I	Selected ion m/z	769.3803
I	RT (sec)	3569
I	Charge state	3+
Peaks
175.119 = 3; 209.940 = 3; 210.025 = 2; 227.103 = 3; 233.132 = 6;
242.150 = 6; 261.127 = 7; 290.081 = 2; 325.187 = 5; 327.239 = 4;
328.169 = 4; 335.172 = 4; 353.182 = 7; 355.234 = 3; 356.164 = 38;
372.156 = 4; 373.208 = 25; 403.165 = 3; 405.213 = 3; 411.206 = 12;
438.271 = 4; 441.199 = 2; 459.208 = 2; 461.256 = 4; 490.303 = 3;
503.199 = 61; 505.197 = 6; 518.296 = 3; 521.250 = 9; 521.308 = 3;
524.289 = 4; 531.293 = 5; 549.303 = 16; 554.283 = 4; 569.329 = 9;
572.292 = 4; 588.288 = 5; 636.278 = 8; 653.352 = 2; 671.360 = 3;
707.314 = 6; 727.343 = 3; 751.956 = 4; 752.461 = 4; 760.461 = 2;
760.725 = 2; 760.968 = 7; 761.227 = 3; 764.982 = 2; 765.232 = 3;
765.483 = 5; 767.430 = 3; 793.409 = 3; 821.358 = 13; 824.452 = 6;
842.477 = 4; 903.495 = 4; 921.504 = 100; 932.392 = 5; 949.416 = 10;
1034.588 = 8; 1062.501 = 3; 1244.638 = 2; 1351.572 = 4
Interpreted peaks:
- y1 +R, 175.12
- y5, 521.25
- y5^2+, 261.13
- y6 +D, 636.28
- y7 +A, 707.31
- y8 +N, 821.36
- y9 +Q, 949.42
- y10 +I, 1062.50
- y12 +C[+57.0215]E, 1351.57
- b3 +LAG, 242.15
- b4 +L, 355.23
- b5 +Y, 518.30
- b9, 842.48
- b12 +IC[+57.0215]E, 1244.64
- y9-NH3, 932.39
- a4, 327.24
- a5, 490.30
Proposed peptide: LAGLYPAGVIC[+57.0215]EIQNADGSMAR (high, 99%)
Modified residues: carbamidomethylation on C11
Molecular formula: C98H160N28O32S2
Calculated mass: 2305.1195 Da
Precursor error: -0.2 ppm
Cleavages seen: 12 of 21
Protein match: Riboflavin biosynthesis protein RibBA (ribBA, P74104)
Taxon: Synechocystis sp.
Measured neutral mass: 2305.119 Da
Order taken from the database: L1-G3, P6-V9, C11-E12, G18-A21

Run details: The sample was obtained from Synechocystis sp. PCC 6803 substr. GT-I. The study asks why oscillating transcription under day-night cycles does not translate into oscillating protein levels in cyanobacteria. Synechocystis sp. PCC 6803 was grown in a turbidostat photobioreactor under an artificial sinusoidal day-night light regime and sampled at five diurnal time points in duplicate. The runs are the shotgun proteomics layer of a transcriptome, translatome and proteome comparison. The sample: strain: PCC 6803 substrain GT-I; material: cells; medium: BG-11; setting: turbidostat photobioreactor, artificial day-night light regime, 7% CO2. The protein sample was treated with trypsin for digestion. Measured on Q Exactive HF (HCD).